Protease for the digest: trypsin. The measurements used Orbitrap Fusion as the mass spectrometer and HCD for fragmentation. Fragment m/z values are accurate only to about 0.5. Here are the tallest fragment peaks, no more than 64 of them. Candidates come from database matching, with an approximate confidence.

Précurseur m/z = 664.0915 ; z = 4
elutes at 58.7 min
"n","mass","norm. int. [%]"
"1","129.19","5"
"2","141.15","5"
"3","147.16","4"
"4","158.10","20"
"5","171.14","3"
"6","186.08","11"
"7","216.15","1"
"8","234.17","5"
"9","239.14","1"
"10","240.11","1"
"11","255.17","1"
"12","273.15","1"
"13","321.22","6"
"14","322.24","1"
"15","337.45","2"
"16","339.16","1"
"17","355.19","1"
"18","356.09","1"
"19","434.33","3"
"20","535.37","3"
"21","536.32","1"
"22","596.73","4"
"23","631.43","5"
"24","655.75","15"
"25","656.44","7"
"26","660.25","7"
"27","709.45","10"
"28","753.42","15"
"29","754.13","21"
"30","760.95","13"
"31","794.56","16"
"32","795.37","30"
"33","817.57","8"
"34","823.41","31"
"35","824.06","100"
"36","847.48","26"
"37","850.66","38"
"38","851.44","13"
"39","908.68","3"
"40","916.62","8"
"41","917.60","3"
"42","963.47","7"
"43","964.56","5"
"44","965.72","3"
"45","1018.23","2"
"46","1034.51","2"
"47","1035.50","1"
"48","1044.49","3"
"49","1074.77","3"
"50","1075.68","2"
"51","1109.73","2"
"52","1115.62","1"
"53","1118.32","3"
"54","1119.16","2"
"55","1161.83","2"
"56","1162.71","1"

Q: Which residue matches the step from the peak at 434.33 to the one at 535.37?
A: A gap of 101.04 fits threonine (T), residue mass 101.05.

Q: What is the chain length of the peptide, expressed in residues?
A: Number of residues: 24.

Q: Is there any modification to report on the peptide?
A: No modifications to list.

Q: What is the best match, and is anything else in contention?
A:
1. NASTFLERNDLRIEDGISSTLSSK, probability 99%

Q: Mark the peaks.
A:
129.19  y1-H2O
147.16  y1
158.10  a2
186.08  b2
234.17  y2
321.22  y3
434.33  y4
535.37  y5
536.32  y5+i
709.45  y7
753.42  y14^2
760.95  y20^3
794.56  y21^3
823.41  y22^3
847.48  y23^3
916.62  b16^2

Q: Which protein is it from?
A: Leucine zipper protein 1 (Luzp1, Q8R4U7), residues 231 to 254.

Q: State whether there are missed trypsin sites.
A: Yes, 2: after R8 and R12.